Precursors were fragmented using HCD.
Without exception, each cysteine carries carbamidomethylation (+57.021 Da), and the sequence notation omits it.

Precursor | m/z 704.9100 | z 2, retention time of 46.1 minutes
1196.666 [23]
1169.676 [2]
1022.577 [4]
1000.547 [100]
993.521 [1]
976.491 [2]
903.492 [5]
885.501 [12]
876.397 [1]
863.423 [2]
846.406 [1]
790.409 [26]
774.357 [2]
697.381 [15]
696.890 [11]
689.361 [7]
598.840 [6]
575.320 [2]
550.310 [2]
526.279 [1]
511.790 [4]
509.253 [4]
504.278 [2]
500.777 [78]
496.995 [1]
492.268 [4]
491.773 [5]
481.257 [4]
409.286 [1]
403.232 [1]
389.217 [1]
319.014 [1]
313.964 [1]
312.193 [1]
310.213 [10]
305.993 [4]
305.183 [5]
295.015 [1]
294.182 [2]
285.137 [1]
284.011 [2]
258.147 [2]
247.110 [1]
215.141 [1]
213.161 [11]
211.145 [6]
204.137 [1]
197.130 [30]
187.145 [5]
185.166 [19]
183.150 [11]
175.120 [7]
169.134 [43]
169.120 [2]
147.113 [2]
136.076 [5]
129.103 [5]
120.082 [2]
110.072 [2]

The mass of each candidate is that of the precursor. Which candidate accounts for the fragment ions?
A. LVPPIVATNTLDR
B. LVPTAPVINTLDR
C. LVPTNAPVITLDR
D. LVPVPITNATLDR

D, peptide LVPVPITNATLDR. b and y ions that find a matching peak: 9 for A, 8 for B, 8 for C and 15 for D.

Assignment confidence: probable
Marked peaks:
  1000.547 y_9
  500.777 y_9 2+
  169.134 int VP-CO
  197.130 int VP
  790.409 y_7
  1196.666 y_11
  185.166 a_2
  183.150 int PI-CO
  213.161 b_2
  310.213 b_3
  175.120 y_1
  689.361 y_6
  211.145 int PI
  598.840 y_11 2+
  903.492 y_8
  187.145 int IT-CO
  491.773 y_9-H2O 2+
  492.268 y_9-NH3 2+
  575.320 y_5
  550.310 y_10 2+
  504.278 y_4
  294.182 int PVP
  312.193 int PIT
  215.141 int IT
  403.232 y_3
  409.286 b_4